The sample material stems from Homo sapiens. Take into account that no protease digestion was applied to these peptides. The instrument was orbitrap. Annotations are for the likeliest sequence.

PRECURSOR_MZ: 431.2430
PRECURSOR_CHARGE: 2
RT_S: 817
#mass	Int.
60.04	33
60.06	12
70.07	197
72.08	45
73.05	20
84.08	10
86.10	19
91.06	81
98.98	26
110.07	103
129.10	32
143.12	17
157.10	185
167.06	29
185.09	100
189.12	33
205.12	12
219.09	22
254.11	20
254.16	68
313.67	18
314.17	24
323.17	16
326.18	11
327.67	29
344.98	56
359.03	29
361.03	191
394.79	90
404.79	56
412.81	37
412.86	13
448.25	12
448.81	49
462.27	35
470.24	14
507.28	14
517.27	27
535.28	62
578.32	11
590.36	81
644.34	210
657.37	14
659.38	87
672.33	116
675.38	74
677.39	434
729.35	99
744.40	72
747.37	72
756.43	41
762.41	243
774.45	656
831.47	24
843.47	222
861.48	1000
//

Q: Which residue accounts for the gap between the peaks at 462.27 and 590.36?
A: The distance between the peaks is 128.09, which fits the residue mass of lysine (K), 128.09.

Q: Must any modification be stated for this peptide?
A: The answer is no.

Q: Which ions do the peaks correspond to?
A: 60.04 = a1; 70.07 = P immonium; 72.08 = V immonium; 84.08 = K-NH3 immonium; 157.10 = a2; 185.09 = b2; 205.12 = y2; 254.11 = b3-H2O; 462.27 = y4; 590.36 = y5; 657.37 = b6; 659.38 = y6-H2O; 677.39 = y6; 744.40 = b7; 756.43 = y7-H2O; 774.45 = y7; 861.48 = p

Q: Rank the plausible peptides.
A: SPSKRTSV
Match confidence: confident, 99%
Other candidates: n/a
Probable second peptide in the scan: RPHGSHGL (2+, m/z 430.73): 189.12 = y2; 254.16 = b2; 326.18 = y3; 470.24 = y5; 535.28 = b5; 672.33 = b6; 729.35 = b7